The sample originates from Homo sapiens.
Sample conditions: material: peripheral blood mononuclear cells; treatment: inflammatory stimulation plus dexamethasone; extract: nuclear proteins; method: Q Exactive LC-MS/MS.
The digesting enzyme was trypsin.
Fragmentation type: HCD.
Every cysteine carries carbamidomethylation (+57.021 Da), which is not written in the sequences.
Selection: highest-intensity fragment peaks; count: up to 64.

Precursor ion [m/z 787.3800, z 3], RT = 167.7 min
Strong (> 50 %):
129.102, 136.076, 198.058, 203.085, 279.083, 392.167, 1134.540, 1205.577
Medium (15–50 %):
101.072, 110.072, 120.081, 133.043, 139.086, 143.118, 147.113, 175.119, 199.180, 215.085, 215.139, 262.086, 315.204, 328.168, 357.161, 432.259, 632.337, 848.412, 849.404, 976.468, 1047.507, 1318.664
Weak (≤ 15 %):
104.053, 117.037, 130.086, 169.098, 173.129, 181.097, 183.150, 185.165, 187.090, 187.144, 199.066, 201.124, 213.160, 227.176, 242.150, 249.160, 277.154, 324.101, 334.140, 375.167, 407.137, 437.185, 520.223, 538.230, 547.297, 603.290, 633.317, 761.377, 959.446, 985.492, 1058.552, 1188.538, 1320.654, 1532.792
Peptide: M[+15.9949]MILYCTLLASAQSEAEKER
Certainty: 0.55
Competing matches: MM[+15.9949]ILYCTLLASAQSEAEKER (0.45)
Protein: U5 small nuclear ribonucleoprotein 200 kDa helicase (SNRNP200, O75643) | Protein's organism: Homo sapiens
What each peak is (top candidate): 101.072 imm(Q), 104.053 imm(M), 133.043 imm(C(cam)), 136.076 imm(Y), 175.119 y1, 187.144 internal TL-28, 199.180 internal IL-28, 215.085 b2-64, 215.139 internal TL, 227.176 internal IL, 249.160 internal LY-28, 262.086 internal CT, 277.154 internal LY, 279.083 b2, 324.101 internal YC, 328.168 b3-64, 357.161 internal CTL-18, 375.167 internal CTL, 392.167 b3, 432.259 y3, 437.185 internal LYC, 538.230 internal LYCT, 603.290 y11^2, 632.337 y5, 761.377 y6, 848.412 y7, 959.446 y8-17, 976.468 y8, 1047.507 y9, 1134.540 y10, 1205.577 y11, 1318.664 y12, 1532.792 y14